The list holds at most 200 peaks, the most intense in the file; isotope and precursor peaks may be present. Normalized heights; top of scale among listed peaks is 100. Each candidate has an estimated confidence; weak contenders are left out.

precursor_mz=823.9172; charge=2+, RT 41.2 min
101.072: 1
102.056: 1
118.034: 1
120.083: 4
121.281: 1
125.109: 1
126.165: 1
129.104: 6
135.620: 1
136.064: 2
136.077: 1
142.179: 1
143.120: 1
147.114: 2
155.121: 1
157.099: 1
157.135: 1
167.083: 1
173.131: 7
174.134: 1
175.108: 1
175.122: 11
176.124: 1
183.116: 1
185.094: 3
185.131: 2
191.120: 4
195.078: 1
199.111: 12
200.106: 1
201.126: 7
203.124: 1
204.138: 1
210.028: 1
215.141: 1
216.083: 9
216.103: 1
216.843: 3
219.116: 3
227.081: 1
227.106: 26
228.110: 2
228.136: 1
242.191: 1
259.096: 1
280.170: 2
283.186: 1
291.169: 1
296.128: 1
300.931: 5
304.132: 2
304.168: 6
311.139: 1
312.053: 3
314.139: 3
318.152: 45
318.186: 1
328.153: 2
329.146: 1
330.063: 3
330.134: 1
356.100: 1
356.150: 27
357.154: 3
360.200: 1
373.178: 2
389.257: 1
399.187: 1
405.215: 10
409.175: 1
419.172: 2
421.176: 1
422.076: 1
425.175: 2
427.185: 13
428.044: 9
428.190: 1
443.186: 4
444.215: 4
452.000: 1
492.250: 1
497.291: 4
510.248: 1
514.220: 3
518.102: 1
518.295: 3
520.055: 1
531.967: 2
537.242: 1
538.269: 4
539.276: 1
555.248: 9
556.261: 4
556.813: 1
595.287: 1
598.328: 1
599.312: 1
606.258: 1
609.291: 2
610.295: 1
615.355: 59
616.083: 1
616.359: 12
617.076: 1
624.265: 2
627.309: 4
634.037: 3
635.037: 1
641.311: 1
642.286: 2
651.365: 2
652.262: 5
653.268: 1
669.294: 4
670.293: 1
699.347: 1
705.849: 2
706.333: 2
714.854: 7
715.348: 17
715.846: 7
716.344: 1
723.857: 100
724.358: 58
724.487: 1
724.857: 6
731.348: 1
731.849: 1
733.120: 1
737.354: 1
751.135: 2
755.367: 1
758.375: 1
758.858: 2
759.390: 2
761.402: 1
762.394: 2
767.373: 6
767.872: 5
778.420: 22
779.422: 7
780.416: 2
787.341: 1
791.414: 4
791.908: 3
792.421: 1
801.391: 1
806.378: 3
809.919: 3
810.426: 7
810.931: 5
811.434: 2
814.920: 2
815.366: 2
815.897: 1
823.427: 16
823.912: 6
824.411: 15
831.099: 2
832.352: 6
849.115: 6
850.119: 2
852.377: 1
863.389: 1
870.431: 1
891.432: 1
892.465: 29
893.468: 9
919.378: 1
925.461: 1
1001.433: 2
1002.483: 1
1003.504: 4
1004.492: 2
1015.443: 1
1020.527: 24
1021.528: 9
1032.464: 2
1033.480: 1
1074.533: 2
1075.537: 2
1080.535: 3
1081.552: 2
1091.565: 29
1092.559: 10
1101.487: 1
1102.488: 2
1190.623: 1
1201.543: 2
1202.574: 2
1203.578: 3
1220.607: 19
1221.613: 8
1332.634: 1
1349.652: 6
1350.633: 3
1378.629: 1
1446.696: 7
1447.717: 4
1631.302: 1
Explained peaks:
ion	m/z
y12 2+	723.857
y5	615.355
y12 2+ isotope	724.358
y7	892.465
y9	1091.565
internal-PEE	356.150
internal-PE	227.106
y8	1020.527
y6	778.420
y10	1220.607
y12-NH3 2+	715.348
y5 isotope	616.359
internal-PE-CO	199.111
y1	175.122
y9 isotope	1092.559
y3	405.215
y7 isotope	893.468
y8 isotope	1021.528
internal-PEEAQ	555.248
y10 isotope	1221.613
y12	1446.696
y6 isotope	779.422
a2	173.131
y12-H2O 2+	714.854
b2	201.126
y12-NH3 2+ isotope	715.846
y12 2+ 2nd isotope	724.857
y11	1349.652
p 2+	823.912
y13 2+	767.373
y2	304.168
y13 2+ isotope	767.872
internal-PEEAQN	669.294
internal-SPEE	443.186
y8-NH3	1003.504
b6	627.309
internal-SPE	314.139
internal-PEE isotope	357.154
y10-NH3	1203.578
internal-SP	185.094
y4	518.295
b3-H2O	280.170
y13-NH3 2+	758.858
y9-NH3	1074.533
y9-NH3 isotope	1075.537
internal-PE isotope	228.110
b6-H2O	609.291
imm. Y	136.077
b7	755.367
imm. Q	101.072
internal-SP-CO	157.099
internal-PEEAQN isotope	670.293
y5-NH3	598.328
b6-H2O isotope	610.295
b8-NH3	852.377
internal-LT	215.141
internal-EE	259.096
internal-SP-H2O	167.083
y12-NH3 2+ 2nd isotope	716.344
internal-EEA	330.134
b9-NH3	1015.443
a6	599.312
imm. E	102.056
b7-H2O	737.354
y11-NH3	1332.634
internal-SPE-H2O	296.128
internal-AQ	200.106
y13-H2O 2+	758.375
y1 isotope	176.124
b2-H2O	183.116
a2 isotope	174.134
Candidate peptides:
  LSPEEAQNYPLTER - 0.99
Modifications: none
Precursor error: +15.2 ppm
Bond coverage: 13 of 13
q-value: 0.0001
Observed mass: 1645.820 Da

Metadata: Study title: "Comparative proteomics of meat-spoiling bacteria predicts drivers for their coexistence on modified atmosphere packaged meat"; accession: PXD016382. Recorded for this sample: material: bacterial cells; medium: meat simulation medium; time: exponential growth phase. For digestion, trypsin was used. MS instrument: Q Exactive HF-X | fragmentation: HCD.